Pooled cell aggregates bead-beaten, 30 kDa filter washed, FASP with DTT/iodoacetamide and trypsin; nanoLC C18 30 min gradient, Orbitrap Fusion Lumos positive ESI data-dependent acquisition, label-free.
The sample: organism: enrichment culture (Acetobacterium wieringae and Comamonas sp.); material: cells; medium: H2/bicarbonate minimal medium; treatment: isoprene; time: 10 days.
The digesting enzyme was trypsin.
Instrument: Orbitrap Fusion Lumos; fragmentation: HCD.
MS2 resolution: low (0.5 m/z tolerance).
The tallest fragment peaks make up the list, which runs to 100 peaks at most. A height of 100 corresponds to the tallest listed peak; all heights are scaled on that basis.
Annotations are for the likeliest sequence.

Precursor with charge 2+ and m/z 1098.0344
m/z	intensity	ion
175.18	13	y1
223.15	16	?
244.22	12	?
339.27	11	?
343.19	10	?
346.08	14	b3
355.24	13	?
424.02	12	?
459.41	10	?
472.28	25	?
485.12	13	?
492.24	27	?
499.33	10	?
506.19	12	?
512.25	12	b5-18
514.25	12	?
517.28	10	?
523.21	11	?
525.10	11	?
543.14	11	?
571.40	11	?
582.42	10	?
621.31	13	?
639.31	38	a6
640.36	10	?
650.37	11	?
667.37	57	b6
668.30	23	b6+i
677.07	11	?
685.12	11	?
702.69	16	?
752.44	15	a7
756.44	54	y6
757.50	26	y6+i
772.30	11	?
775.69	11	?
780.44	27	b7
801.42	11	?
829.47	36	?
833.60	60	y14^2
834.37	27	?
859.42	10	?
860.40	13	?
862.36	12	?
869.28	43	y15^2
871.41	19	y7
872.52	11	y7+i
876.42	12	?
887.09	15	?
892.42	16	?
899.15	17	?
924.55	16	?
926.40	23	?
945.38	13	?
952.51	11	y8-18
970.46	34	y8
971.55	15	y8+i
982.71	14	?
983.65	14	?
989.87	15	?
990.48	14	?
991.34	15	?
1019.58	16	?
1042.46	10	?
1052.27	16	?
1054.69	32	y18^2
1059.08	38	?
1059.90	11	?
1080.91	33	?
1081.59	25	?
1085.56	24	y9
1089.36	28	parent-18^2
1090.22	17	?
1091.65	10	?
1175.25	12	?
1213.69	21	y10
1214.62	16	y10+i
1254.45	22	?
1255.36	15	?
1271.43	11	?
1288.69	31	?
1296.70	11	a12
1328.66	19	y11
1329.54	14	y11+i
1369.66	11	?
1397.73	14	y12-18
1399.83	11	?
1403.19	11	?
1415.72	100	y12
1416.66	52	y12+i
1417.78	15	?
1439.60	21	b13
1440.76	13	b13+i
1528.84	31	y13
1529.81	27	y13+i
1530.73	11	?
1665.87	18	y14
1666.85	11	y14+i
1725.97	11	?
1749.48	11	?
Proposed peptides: {"SEELAHLSDKDVDYFSALR": "99%"}
Modified residues: none
Formula: C96H147N25O34
Precursor mass error: +0.0 ppm
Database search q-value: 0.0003
Precursor neutral mass: 2194.054 Da
Stretches of unproven order: Y14-L18